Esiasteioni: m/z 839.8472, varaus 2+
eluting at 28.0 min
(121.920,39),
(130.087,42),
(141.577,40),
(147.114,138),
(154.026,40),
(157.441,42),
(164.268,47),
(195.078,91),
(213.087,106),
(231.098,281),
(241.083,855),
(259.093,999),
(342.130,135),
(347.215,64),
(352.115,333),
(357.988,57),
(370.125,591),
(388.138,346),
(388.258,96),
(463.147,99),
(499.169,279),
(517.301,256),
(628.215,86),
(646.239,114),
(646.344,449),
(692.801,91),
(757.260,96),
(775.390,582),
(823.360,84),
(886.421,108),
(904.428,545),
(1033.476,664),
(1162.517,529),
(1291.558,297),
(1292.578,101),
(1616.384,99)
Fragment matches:
- 147.114: y1 +K
- 388.258: y3 +QI
- 517.301: y4 +E
- 646.344: y5 +E
- 775.390: y6 +E
- 904.428: y7 +E
- 1033.476: y8 +E
- 1162.517: y9 +E
- 1291.558: y10 +E
- 259.093: b2 +EE
- 388.138: b3 +E
- 130.087: y1-NH3
- 886.421: y7-H2O
- 241.083: b2-H2O
- 370.125: b3-H2O
- 499.169: b4-H2O
- 628.215: b5-H2O
- 757.260: b6-H2O
- 231.098: a2
Ranked matches:
- EEEEEEEEEEQIK 0.99
Elemental formula: C67H103N15O35 | Monoisotopic mass: 1677.6741 Da | Backbone bonds with an ion: 10 of 12 | Species: Homo sapiens | Neutral mass: 1677.680 Da | Residues whose order the peaks leave open: Q11-I12

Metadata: This one is from Homo sapiens. MS/MS fragmentation: HCD.